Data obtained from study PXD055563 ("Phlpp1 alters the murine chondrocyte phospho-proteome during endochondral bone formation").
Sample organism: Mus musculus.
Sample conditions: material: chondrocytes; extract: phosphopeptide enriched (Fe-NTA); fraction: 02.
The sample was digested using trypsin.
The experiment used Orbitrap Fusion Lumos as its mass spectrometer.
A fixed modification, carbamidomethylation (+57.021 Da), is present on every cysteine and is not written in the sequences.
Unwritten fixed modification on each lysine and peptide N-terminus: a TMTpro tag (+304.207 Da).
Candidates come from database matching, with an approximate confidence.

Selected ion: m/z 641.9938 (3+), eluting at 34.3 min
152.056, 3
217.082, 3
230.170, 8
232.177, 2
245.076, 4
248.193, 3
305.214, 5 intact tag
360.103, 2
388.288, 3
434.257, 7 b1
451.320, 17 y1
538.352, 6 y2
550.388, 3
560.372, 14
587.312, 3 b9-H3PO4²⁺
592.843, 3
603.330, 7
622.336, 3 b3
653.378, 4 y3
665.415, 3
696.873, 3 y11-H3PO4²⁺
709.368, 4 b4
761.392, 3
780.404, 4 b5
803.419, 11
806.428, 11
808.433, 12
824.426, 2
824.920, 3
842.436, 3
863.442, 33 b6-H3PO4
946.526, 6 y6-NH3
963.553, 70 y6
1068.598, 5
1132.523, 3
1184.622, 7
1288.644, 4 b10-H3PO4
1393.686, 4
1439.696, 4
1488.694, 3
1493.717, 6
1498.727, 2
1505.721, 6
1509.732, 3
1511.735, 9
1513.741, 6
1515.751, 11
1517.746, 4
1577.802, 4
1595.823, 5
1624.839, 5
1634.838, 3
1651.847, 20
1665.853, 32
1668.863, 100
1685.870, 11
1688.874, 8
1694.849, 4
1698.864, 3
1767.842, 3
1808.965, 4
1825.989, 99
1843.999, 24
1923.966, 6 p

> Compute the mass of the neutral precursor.
Neutral mass = 3 × (m/z − 1.00728) = 1922.960 Da.

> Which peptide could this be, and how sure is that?
ETSSAT(+79.97)PGRDSK, very strong